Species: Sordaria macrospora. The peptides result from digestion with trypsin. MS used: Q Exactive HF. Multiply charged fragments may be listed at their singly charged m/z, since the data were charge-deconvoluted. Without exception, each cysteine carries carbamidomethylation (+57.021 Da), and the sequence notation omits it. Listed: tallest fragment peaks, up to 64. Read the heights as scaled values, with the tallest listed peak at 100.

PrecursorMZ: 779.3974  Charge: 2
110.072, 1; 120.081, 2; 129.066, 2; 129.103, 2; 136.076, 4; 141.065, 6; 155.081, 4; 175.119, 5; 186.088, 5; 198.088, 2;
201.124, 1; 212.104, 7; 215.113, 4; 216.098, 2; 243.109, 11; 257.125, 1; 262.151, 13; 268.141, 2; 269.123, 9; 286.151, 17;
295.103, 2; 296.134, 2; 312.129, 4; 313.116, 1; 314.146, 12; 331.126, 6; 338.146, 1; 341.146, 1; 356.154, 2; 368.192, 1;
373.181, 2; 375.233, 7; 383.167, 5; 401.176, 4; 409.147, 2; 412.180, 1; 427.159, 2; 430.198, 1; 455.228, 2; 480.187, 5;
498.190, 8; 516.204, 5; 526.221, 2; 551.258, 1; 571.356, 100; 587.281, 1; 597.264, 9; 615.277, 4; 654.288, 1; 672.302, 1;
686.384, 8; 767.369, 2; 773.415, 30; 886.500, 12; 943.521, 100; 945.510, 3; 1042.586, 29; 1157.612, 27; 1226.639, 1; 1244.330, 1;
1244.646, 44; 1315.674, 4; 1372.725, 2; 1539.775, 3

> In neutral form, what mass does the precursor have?
(m/z − 1.00728) × 2 = 1556.780 Da.

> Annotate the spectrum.
175.119: y1 +R; 262.151: y2 +S; 375.233: y3 +I; 571.356: y5 +PV; 686.384: y6 +D; 773.415: y7 +S; 886.500: y8 +L; 943.521: y9 +G; 1042.586: y10 +V; 1157.612: y11 +D; 1244.646: y12 +S; 1315.674: y13 +A; 186.088: b3 +GGA; 243.109: b4 +G; 314.146: b5 +A; 401.176: b6 +S; 516.204: b7 +D; 615.277: b8 +V; 1226.639: y12-18; 296.134: b5-18; 383.167: b6-18; 498.190: b7-18; 597.264: b8-18; 654.288: b9-18; 767.369: b10-18; 215.113: a4; 286.151: a5; 373.181: a6; 587.281: a8; 129.066: int(GA); 198.088: int(GAS-18); 201.124: int(LS); 216.098: int(GAS); 257.125: int(GAGA); 331.126: int(GASD)

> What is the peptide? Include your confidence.
GGAGASDVGLSDPVISR
Assignment confidence: very high

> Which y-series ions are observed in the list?
y1, y2, y3, y5, y6, y7, y8, y9, y10, y11, y12 and y13.

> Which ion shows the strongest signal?
The peak at m/z 943.521 is assigned to y9, which represents the last 9 residues (GLSDPVISR), charge 1+.

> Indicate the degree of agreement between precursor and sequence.
The error is +0.5 ppm, given a calculated m/z of 779.3970.